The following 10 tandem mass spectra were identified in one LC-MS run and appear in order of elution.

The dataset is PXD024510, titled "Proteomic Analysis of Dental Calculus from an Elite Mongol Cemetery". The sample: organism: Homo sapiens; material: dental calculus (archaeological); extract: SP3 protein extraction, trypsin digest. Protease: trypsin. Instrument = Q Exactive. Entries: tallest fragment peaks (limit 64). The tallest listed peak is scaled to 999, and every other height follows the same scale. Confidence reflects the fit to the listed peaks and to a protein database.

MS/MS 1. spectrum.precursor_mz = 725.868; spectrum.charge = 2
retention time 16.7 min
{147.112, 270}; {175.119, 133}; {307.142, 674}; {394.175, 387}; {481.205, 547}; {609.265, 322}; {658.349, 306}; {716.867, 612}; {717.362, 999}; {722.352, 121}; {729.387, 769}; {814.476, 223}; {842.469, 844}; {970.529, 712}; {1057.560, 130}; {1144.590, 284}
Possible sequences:
1. RTETVAAIQSSC[Carbamidomethyl]K 0.99
Explained intensity: 98%
Neutral mass: 1449.721 Da
Assignments: prec-H2O++ iso1 (717.362); b8+ (842.469); b7+ (729.387); b9+ (970.529); y2+ (307.142); prec-H2O++ (716.867); y4+ (481.205); y3+ (394.175); y5+ (609.265); b6+ (658.349); b11+ (1144.590); y1+ (147.112); a8+ (814.476); b10+ (1057.560); y6+ (722.352)

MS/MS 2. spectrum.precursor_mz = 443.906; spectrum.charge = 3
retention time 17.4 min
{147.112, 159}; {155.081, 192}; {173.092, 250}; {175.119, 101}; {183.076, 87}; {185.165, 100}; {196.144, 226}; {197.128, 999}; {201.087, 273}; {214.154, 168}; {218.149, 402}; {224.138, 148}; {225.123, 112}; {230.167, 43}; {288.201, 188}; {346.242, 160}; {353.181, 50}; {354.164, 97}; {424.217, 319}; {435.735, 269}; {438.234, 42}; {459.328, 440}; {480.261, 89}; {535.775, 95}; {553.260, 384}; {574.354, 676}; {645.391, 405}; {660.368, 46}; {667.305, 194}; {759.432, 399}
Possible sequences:
1. QLEAENADLKAK 0.99
Explained intensity: 73%
Neutral mass: 1328.696 Da
Assignments: y5+ (574.354); y4+ (459.328); y6+ (645.391); y2+ (218.149); y7+ (759.432); b5-H2O+ (553.260); b4-H2O+ (424.217); internal EA (201.087); y8-H2O++ (435.735); internal EA-CO (173.092); b6-H2O+ (667.305); a2+ (214.154); y3+ (346.242); y1+ (147.112); b2-H2O+ (224.138); b2-NH3+ (225.123); b3-NH3+ (354.164); y10-H2O++ (535.775); y9++ (480.261); internal EA-H2O (183.076); b3-H2O+ (353.181); y4++ (230.167)

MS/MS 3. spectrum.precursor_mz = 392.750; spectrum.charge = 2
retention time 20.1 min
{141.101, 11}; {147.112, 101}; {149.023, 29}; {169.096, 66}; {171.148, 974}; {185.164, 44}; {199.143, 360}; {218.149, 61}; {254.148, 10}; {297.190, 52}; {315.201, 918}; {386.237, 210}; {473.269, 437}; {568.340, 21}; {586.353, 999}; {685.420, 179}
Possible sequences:
1. VVISAPAK 0.99
Explained intensity: 98%
Neutral mass: 783.485 Da
Assignments: y6+ (586.353); a2+ (171.148); y3+ (315.201); y5+ (473.269); b2+ (199.143); y4+ (386.237); y7+ (685.420); y1+ (147.112); internal AP (169.096); y2+ (218.149); y3-H2O+ (297.190); y6-H2O+ (568.340); internal AP-CO (141.101)

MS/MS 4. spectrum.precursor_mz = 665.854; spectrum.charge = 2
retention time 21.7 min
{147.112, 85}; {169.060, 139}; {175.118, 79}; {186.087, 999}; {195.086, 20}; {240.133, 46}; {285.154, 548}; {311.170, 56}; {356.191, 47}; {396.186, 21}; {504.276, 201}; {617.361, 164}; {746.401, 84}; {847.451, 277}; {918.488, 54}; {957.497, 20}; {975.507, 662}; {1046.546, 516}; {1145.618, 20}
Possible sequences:
1. ANVAGATELGTQAK 0.99
Explained intensity: 95%
Neutral mass: 1329.693 Da
Assignments: b2+ (186.087); y10+ (975.507); b3+ (285.154); y11+ (1046.546); y8+ (847.451); y5+ (504.276); y6+ (617.361); b2-NH3+ (169.060); y1+ (147.112); y7+ (746.401); y9+ (918.488); b4+ (356.191); b5-NH3+ (396.186); y12+ (1145.618); y10-H2O+ (957.497)

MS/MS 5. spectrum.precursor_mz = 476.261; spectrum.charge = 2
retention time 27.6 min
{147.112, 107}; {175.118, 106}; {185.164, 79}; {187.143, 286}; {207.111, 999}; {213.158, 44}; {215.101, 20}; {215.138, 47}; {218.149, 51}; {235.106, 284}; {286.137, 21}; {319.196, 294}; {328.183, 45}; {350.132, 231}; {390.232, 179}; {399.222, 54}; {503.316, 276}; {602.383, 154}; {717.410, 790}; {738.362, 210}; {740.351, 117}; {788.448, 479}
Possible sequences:
1. YADVLATAK 0.99
Explained intensity: 84%
Neutral mass: 950.507 Da
Assignments: a2+ (207.111); y7+ (717.410); y8+ (788.448); y3+ (319.196); b2+ (235.106); y5+ (503.316); b3+ (350.132); y4+ (390.232); y6+ (602.383); y1+ (147.112); internal VL-CO (185.164); internal ADVL (399.222); y2+ (218.149); internal DVL (328.183); internal VL (213.158); internal ADV (286.137); internal DV (215.101)

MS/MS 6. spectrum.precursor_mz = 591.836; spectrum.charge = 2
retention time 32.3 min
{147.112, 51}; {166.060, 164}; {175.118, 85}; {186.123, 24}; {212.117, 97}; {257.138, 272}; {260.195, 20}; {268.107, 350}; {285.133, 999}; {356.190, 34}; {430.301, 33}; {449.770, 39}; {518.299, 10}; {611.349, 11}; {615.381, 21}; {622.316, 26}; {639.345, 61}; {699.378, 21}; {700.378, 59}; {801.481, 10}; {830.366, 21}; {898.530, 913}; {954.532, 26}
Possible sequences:
1. FHPSVNAGIIK 0.99
Explained intensity: 72%
Neutral mass: 1181.657 Da
Assignments: b2+ (285.133); y9+ (898.530); a2+ (257.138); y1+ (147.112); y9++ (449.770); internal NAGI (356.190); y4+ (430.301); y6+ (615.381); y2+ (260.195); y10++ (518.299); y8+ (801.481)

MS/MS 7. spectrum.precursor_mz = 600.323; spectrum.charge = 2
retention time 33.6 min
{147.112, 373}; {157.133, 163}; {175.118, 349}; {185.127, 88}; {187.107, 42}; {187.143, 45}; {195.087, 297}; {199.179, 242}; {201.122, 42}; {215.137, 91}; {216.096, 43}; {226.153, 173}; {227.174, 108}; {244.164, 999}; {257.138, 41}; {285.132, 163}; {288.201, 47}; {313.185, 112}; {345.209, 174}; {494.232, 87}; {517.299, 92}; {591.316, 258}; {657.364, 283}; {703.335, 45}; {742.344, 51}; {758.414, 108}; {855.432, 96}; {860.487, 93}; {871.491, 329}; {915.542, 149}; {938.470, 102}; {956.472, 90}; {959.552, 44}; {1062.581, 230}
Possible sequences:
1. HGEAVTFLTPK 0.99
Explained intensity: 55%
Neutral mass: 1198.631 Da
Assignments: y2+ (244.164); y1+ (147.112); b2+ (195.087); prec-H2O++ (591.316); y10+ (1062.581); y3+ (345.209); y2-H2O+ (226.153); b9-H2O+ (938.470); b8+ (855.432); internal LT (215.137); b9+ (956.472); b5+ (494.232); b7+ (742.344); internal LT-CO (187.143); internal VT (201.122)

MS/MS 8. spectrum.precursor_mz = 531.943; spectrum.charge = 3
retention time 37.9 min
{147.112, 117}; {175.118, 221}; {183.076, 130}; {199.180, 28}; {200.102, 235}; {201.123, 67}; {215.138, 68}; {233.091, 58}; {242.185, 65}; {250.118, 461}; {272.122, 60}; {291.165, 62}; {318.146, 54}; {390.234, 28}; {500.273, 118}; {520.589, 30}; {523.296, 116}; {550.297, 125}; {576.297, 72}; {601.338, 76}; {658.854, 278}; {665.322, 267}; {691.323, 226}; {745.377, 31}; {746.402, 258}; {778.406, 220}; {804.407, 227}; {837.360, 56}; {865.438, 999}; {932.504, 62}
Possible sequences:
1. NYDGVLKIDGEVGSK 0.99
Explained intensity: 37%
Neutral mass: 1592.807 Da
Assignments: a2+ (250.118); y13++ (658.854); y8+ (804.407); y7+ (691.323); y1+ (147.112); y10++ (523.296); y12++ (601.338); y6+ (576.297); y9+ (932.504); y3+ (291.165); internal DGV (272.122); y4+ (390.234)

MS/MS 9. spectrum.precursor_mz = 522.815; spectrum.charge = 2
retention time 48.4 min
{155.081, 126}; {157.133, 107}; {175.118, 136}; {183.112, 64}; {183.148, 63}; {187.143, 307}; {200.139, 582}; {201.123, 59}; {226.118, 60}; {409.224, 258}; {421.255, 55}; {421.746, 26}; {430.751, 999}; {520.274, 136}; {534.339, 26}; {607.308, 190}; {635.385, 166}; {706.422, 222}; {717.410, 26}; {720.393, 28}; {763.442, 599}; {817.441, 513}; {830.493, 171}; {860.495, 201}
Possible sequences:
1. LAPGATLFVR 0.99
Explained intensity: 53%
Neutral mass: 1043.615 Da
Assignments: y8++ (430.751); y7+ (763.442); y6+ (706.422); y8+ (860.495); y5+ (635.385); y1+ (175.118); internal PG (155.081); a2+ (157.133); internal APG (226.118); y3+ (421.255); y4+ (534.339); y8-H2O++ (421.746)

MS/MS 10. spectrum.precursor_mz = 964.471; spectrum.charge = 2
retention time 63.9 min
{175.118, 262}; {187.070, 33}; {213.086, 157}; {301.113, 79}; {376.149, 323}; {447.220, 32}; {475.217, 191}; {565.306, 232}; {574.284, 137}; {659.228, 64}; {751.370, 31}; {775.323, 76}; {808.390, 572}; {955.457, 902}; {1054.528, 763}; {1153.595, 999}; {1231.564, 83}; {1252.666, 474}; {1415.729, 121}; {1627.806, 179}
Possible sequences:
1. DANPDYVVVFGADNIYR 0.90
Explained intensity: 99%
Neutral mass: 1926.927 Da
Assignments: y10+ (1153.595); y8+ (955.457); y9+ (1054.528); y7+ (808.390); y11+ (1252.666); internal PDY (376.149); y1+ (175.118); y4+ (565.306); internal PDYV (475.217); y14+ (1627.806); internal PD (213.086); internal PDYVV (574.284); y12+ (1415.729); b12-NH3+ (1231.564); b3+ (301.113); b7+ (775.323); b6-NH3+ (659.228); b2+ (187.070); y6+ (751.370)